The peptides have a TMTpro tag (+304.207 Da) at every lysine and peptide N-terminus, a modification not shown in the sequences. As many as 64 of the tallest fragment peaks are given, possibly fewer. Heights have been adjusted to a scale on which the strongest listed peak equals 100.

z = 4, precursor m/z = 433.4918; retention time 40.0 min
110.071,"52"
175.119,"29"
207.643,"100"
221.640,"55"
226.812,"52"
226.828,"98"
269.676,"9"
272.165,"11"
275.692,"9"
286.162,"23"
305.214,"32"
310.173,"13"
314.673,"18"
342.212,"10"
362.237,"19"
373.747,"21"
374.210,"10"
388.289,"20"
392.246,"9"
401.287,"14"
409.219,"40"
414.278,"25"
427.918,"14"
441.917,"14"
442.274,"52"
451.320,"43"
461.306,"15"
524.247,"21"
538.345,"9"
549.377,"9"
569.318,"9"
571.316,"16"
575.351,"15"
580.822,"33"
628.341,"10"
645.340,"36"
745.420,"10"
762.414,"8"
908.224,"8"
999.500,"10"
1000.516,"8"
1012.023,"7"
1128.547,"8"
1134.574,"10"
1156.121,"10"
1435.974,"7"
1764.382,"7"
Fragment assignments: 175.119 [y1] | 409.219 [y3] | 524.247 [y4] | 580.822 [y7++] | 645.340 [y8++] | 442.274 [b1] | 221.640 [b1++] | 571.316 [b2] | 286.162 [b2++] | 628.341 [b3] | 314.673 [b3++] | 414.278 [a1] | 110.071 [H immonium] | 305.214 [tag ion]
Ranked matches:
- HEGFKDAYR | very strong
Modified residues: only the fixed ones
Calculated monoisotopic mass: 1729.9397 Da
Precursor error: -0.9 ppm
Cleavages seen: 6 of 8

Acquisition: The peptides result from digestion with trypsin. Instrument: Orbitrap Fusion Lumos.